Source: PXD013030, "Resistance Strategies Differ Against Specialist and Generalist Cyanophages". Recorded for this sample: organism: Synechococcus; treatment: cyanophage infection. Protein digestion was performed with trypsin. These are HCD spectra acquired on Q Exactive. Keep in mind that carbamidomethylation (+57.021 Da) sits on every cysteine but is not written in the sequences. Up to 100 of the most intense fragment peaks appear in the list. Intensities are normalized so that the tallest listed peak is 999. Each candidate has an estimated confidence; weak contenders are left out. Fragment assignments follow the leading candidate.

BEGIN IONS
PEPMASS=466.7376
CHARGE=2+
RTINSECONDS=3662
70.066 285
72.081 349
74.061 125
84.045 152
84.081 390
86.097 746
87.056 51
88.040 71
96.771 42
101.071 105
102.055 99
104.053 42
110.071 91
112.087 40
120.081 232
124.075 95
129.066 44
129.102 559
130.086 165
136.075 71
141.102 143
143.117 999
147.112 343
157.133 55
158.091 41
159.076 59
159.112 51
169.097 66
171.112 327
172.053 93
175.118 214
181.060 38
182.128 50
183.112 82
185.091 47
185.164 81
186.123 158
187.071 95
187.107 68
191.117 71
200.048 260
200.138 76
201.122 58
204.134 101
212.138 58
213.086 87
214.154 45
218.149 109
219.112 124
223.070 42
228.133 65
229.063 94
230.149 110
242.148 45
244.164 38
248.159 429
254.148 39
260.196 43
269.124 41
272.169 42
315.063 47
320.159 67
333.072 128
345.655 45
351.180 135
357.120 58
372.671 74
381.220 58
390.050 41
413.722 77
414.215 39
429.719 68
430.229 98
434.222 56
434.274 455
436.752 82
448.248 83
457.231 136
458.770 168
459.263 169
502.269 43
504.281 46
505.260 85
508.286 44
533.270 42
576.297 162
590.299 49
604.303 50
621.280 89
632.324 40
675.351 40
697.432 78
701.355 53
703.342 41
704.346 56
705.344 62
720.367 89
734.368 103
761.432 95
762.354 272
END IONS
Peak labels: 74.061 [imm. T], 84.045 [imm. E-H2O], 84.081 [imm. K-NH3], 86.097 [imm. L/I], 102.055 [imm. E], 129.102 [y1-H2O], 130.086 [y1-NH3], 143.117 [a2], 147.112 [y1], 171.112 [b2], 200.138 [a3], 201.122 [y2-NH3], 218.149 [y2], 228.133 [b3], 434.222 [y4], 505.260 [y5], 576.297 [y6], 705.344 [y7], 762.354 [y8]
Candidate peptides:
1. GLGEAATN[Deamidated]AK 0.98
Intensity explained: 39% | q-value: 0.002 | Measured neutral mass: 931.461 Da